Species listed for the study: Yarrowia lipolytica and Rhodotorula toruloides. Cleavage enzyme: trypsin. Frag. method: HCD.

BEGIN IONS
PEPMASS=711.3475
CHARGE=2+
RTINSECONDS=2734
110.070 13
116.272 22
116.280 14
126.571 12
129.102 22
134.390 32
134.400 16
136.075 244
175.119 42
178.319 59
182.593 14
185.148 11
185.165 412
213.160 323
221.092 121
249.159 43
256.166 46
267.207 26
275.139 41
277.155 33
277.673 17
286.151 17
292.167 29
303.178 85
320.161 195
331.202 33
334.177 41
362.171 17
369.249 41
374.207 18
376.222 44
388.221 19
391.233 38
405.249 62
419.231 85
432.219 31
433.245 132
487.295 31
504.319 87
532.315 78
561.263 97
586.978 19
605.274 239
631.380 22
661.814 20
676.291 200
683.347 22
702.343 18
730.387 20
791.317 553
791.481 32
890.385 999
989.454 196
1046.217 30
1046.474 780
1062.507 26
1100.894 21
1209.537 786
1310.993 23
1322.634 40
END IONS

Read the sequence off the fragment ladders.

The uncharged mass of the precursor at m/z 711.3475 (2+) is 1420.680 Da.

Start at 19.018 (water plus a proton) and follow the y series from the C-terminus:
y1 175.119: +156.101 = R
y2 303.178: +128.059 = Q
y3 432.219: +129.041 = E
y4 561.263: +129.044 = E
y5 676.291: +115.028 = D
y6 791.317: +115.026 = D
y7 890.385: +99.068 = V
y8 989.454: +99.069 = V
y9 1046.474: +57.020 = G
y10 1209.537: +163.063 = Y
y11 1322.634: +113.097 = L/I
The gap from the last y ion to the whole peptide (MH+) is 99.05, which corresponds to V

b ladder as read from the N-terminus, with a proton (1.007) as the base:
b2 213.160: +212.153 = a gap that fits L/I + V (order open)
b3 376.222: +163.062 = Y
b4 433.245: +57.023 = G
b5 532.315: +99.070 = V
b6 631.380: +99.065 = V

Spectrum assigned to VLYGVVDDEEQR (calc. 1420.683 Da). The ladders do not distinguish L from I.

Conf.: very high
Fragment assignments: [(136.075, "immonium Y"), (175.119, "y1"), (185.165, "a2"), (213.160, "b2"), (221.092, "internal YG"), (249.159, "internal LY-CO"), (256.166, "internal GVV"), (277.155, "internal LY"), (286.151, "y2-NH3"), (303.178, "y2"), (320.161, "internal YGV"), (334.177, "internal LYG"), (376.222, "b3"), (405.249, "a4"), (419.231, "internal YGVV"), (432.219, "y3"), (433.245, "b4"), (504.319, "a5"), (532.315, "b5"), (561.263, "y4"), (605.274, "y10++"), (631.380, "b6"), (661.814, "y11++"), (676.291, "y5"), (702.343, "p-H2O++"), (791.317, "y6"), (890.385, "y7"), (989.454, "y8"), (1046.474, "y9"), (1209.537, "y10"), (1322.634, "y11")]